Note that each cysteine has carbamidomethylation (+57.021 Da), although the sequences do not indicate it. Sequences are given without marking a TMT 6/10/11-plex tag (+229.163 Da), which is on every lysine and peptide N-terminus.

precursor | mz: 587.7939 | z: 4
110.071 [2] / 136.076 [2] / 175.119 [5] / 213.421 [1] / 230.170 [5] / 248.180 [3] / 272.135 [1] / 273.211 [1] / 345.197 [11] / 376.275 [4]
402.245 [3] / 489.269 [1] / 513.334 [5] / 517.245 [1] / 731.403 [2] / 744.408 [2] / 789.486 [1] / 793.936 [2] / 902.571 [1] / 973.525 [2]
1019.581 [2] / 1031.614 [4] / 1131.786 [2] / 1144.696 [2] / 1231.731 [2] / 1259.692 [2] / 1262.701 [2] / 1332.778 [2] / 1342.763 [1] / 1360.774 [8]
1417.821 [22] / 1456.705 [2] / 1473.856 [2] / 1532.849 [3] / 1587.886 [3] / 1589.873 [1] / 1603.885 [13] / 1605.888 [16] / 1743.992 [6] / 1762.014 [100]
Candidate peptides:
  LRPNDIENCDMGPCAK | low
Measured neutral mass: 2347.146 Da
Peak annotations:
230.17 → cleaved tag
376.28 → y1
1456.71 → b10

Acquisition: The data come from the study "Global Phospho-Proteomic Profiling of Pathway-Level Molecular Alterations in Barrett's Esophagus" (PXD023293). The material is from Homo sapiens. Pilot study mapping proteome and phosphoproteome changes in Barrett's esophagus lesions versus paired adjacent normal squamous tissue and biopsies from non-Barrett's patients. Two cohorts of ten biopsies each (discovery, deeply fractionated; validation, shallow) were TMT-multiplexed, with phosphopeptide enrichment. Conditions of this sample: material: esophageal biopsy; multiplexed: Barrett's esophagus, paired adjacent normal and non-Barrett's control biopsies. The proteins underwent trypsin digestion. MS used: Q Exactive HF-X. Peaks come from MaxQuant's processed lists, in which most multiply charged fragments are given as 1+.